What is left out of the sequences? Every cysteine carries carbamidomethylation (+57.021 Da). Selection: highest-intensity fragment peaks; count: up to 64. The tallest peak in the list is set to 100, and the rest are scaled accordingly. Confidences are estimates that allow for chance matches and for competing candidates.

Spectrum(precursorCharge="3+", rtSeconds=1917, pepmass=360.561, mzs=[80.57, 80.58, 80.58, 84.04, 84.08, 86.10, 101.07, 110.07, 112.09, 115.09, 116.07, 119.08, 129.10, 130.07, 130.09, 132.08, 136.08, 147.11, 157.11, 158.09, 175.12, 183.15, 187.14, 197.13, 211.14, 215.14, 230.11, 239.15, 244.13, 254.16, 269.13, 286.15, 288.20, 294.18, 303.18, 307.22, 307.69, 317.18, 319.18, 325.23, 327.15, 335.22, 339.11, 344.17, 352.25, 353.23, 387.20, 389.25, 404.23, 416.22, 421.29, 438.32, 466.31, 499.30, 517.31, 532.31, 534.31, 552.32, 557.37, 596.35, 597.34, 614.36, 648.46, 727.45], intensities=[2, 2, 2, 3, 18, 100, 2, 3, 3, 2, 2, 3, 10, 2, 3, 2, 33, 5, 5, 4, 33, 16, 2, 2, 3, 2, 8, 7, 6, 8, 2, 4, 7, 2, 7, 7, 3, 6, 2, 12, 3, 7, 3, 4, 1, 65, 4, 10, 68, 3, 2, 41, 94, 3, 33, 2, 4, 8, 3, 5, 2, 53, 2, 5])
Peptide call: RPVLPITQR
Probability correct: 99%
Elemental formula: C48H86N16O12 | Calculated monoisotopic mass: 1078.6611 Da | Matched intensity: 79% | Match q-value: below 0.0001
Identified fragments: 175.12 -> y(1) | 303.18 -> y(2) | 404.23 -> y(3) | 517.31 -> y(4) | 614.36 -> y(5) | 307.69 -> y(5) 2+ | 727.45 -> y(6) | 254.16 -> b(2) | 353.23 -> b(3) | 466.31 -> b(4) | 389.25 -> b(7) 2+ | 157.11 -> y(1)-H2O | 158.09 -> y(1)-NH3 | 286.15 -> y(2)-NH3 | 387.20 -> y(3)-NH3 | 499.30 -> y(4)-H2O | 596.35 -> y(5)-H2O | 597.34 -> y(5)-NH3 | 335.22 -> b(3)-H2O | 325.23 -> a(3) | 438.32 -> a(4) | 183.15 -> int(LP-CO) | 187.14 -> int(IT-CO) | 197.13 -> int(PV) | 211.14 -> int(LP) | 215.14 -> int(IT) | 230.11 -> int(TQ) | 84.04 -> immonium Q-NH3 | 86.10 -> immonium L/I | 101.07 -> immonium Q | 112.09 -> immonium R-NH3

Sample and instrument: Taxon: Schistosoma mansoni. Recorded for this sample: material: esophageal fragment; time: adult, 45 days after mouse infection. Cleavage enzyme: trypsin.